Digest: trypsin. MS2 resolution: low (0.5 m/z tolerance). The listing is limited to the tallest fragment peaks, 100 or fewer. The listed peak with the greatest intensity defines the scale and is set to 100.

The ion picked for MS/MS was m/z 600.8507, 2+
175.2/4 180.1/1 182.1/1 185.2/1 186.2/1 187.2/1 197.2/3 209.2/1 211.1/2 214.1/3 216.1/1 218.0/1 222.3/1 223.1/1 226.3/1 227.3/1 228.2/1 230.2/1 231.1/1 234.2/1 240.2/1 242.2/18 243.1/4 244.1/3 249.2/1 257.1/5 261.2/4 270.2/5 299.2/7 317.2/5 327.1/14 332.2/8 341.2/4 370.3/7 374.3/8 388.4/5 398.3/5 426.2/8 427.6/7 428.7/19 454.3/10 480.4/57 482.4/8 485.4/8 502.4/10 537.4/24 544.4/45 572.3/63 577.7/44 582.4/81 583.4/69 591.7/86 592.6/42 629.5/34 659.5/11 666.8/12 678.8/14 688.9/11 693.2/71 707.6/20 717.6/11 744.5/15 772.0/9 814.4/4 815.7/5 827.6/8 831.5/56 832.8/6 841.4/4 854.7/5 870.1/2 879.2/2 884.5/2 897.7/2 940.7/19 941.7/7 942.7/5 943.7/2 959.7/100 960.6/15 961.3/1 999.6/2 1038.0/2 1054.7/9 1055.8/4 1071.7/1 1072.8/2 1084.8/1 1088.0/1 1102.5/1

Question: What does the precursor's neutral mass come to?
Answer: The value is 1199.687 Da, the product of (m/z − 1.00728) and 2.

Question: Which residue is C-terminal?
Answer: That is lysine (K).

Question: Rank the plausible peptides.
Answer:
1) IKKSDSPALNK	99%

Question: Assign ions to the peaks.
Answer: y9 at 959.7, p-H2O++ at 591.7, b5 at 572.3, y9++ at 480.4, y8 at 831.5, y10++ at 544.4, y6 at 629.5, b9 at 940.7, b2 at 242.2, y9 M+1 at 960.6, y7 at 744.5, b6 at 659.5, b10 at 1054.7, y3 at 374.3, b8 at 827.6, b3 at 370.3, y2 at 261.2, y8-NH3 at 814.4, b10 M+1 at 1055.8

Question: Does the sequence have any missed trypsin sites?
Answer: Number missed: 2, directly after K2 and K3.

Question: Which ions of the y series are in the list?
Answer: y2, y3, y6, y7, y8, y9 and y10.

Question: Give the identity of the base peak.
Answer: Ion y9 is the peak at m/z 959.7: the last 9 residues (KSDSPALNK), charge 1+.

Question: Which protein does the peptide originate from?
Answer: Small ribosomal subunit protein uS12 (rpsL, A6QEJ7), residues 16 to 26.